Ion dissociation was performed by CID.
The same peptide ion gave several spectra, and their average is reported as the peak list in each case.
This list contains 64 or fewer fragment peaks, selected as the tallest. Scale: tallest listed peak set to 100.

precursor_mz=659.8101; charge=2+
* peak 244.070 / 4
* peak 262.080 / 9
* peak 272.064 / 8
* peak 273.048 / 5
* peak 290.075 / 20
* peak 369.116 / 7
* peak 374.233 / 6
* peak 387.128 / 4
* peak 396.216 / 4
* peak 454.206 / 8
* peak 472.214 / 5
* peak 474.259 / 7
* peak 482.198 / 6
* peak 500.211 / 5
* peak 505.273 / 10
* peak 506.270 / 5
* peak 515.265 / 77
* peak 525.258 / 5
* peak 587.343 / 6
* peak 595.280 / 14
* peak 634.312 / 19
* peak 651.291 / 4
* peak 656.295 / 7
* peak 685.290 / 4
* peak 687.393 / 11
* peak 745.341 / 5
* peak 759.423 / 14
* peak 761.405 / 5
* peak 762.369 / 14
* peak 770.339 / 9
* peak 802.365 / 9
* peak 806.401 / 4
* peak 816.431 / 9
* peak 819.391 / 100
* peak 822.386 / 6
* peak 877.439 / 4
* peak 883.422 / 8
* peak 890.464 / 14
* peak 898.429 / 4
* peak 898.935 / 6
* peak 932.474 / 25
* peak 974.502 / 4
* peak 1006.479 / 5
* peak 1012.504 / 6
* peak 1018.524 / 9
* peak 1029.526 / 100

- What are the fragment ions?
  y3 +NLK (374.23), y4 +M (505.27), y5 +E (634.31), y6 +Q (762.37), y7 +G (819.39), y8 +I (932.47), y9 +P (1029.53), y9²⁺ (515.27), y10²⁺ +C(+57.02) (595.28), b2 +EC(+57.02) (290.08), b3 +P (387.13), b4 +I (500.21), b6 +GQ (685.29), y6-NH3 (745.34), y7-NH3 (802.37), y9-NH3 (1012.50), b2-H2O (272.06), b3-H2O (369.12), b4-H2O (482.20), a2 (262.08), a4 (472.21), precursor-NH3²⁺ (651.29), internal PIGQ (396.22), internal PIGQE (525.26), internal PIGQEM (656.30), y4 isotope (506.27)

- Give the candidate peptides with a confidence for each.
    EC(+57.02)PIGQEMNLK: 99%

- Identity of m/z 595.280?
  The m/z 595.280 peak is y10²⁺, meaning the last 10 residues (CPIGQEMNLK), charge 2+.

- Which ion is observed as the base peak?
  At m/z 819.391: y7, corresponding to the last 7 residues (GQEMNLK), charge 1+.

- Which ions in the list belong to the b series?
  b2, b3, b4 and b6.